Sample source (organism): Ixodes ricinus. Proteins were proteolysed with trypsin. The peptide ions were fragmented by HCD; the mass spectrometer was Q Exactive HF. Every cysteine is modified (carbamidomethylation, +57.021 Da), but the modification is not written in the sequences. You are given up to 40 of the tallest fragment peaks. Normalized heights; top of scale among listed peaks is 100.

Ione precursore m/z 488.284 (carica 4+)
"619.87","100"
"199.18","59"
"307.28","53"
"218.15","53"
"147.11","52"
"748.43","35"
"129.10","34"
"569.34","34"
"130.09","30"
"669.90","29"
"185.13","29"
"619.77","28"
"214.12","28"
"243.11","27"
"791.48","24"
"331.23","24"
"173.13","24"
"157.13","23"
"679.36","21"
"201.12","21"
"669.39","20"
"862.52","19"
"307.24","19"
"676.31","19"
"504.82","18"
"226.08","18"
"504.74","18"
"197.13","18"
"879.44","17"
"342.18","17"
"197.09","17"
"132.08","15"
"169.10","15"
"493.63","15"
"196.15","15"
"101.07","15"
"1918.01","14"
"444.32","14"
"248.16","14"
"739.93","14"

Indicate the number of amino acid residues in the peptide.
Residue count: 18.

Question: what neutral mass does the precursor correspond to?
M = (m/z − 1.00728) × 4 = 1949.107 Da.

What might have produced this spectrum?
VNQIGTVTESIRAHLLAK
ID confidence: 99%

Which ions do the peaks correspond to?
147.11: y1, 218.15: y2, 331.23: y3, 444.32: y4, 504.82: y9(2+), 569.34: y10(2+), 619.87: y11(2+), 669.39: y12(2+), 748.43: y14(2+), 214.12: b2, 342.18: b3, 129.10: y1-18, 130.09: y1-17, 201.12: y2-17, 791.48: y7-17, 197.09: b2-17, 157.13: internal LA-28, 185.13: internal LA, 243.11: internal NQ, 101.07: imm Q, 669.90: y12(2+) M+1

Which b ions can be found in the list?
b2 and b3.

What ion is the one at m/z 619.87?
m/z 619.87 = y11(2+); the last 11 residues (TESIRAHLLAK), charge 2+.